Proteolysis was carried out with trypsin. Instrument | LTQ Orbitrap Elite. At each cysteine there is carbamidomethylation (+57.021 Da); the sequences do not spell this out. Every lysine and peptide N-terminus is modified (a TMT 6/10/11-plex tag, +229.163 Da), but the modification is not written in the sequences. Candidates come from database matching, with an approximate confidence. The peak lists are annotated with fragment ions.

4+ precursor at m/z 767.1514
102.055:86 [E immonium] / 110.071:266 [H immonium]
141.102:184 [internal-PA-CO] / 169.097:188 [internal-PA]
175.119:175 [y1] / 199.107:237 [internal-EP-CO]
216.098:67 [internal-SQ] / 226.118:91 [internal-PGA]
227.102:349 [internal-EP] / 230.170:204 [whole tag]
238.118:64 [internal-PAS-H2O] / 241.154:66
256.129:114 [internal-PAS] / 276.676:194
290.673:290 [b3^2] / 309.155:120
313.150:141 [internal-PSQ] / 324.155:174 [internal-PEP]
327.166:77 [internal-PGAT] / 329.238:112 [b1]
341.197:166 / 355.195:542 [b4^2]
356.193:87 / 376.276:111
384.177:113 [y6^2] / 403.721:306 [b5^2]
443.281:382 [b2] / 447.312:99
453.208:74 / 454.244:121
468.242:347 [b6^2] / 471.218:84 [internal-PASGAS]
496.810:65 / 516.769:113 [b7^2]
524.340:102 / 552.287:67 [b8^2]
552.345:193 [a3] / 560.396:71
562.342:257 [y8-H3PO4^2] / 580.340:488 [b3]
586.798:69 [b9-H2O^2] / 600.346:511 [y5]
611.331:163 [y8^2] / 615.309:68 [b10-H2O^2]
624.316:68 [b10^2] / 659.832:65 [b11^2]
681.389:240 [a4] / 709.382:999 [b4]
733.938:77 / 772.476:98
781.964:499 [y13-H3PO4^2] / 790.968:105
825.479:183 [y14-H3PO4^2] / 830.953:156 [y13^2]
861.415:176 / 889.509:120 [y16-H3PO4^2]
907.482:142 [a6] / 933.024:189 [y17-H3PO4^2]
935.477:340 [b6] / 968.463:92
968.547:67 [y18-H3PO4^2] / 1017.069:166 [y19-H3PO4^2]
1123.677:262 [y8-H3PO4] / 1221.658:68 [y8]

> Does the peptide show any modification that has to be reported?
Yes. To be listed: phosphorylation on S20.

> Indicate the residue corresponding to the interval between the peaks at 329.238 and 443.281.
With a residue mass of 114.043, asparagine (N) matches the gap of 114.043.

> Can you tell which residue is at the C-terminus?
R = arginine.

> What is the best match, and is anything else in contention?
VNHEPEPASGASPGATIPKS(+79.97)PSQLR
ID confidence: 0.99